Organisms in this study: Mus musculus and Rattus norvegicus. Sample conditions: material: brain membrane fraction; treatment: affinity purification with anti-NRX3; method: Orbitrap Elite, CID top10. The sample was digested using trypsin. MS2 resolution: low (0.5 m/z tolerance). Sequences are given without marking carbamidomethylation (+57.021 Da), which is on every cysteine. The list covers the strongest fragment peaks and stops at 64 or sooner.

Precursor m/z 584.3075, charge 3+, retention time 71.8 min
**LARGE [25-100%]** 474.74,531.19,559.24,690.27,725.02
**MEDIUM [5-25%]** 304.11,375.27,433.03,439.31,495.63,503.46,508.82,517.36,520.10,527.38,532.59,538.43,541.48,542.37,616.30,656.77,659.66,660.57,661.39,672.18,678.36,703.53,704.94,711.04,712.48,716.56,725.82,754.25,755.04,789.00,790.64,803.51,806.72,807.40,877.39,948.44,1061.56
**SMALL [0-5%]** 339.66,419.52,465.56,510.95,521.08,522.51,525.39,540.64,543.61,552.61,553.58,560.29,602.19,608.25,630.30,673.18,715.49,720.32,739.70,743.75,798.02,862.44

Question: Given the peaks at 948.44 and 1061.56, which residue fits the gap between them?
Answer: Gap: 113.12 | Match: leucine or isoleucine (L/I) | Residue mass: 113.08

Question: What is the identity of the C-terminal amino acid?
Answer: Arginine, written R.

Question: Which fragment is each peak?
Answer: 304.11 y2 | 339.66 b6(2+) | 375.27 b7(2+) | 439.31 b8(2+) | 474.74 b9(2+) | 520.10 y4 | 521.08 y4 iso1 | 531.19 b10(2+) | 559.24 y5-H2O | 616.30 b12(2+) | 678.36 b6 | 690.27 y6 | 789.00 b15(2+) | 803.51 y7 | 807.40 y15(2+) | 877.39 b8 | 948.44 b9 | 1061.56 b10

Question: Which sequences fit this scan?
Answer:
1. HDIAQIAQALLGSEER, 99%

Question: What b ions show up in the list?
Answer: b6, b7, b8, b9, b10, b12 and b15.

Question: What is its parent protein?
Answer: Voltage-gated inwardly rectifying potassium channel KCNH7 (Kcnh7, Q9ER47, Mus musculus), residues 77 to 92; number of other genes with the same peptide: 1.

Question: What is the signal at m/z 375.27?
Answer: m/z 375.27 is labelled b7(2+), which refers to the first 7 residues (HDIAQIA), charge 2+.

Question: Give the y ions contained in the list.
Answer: y2, y4, y6, y7 and y15.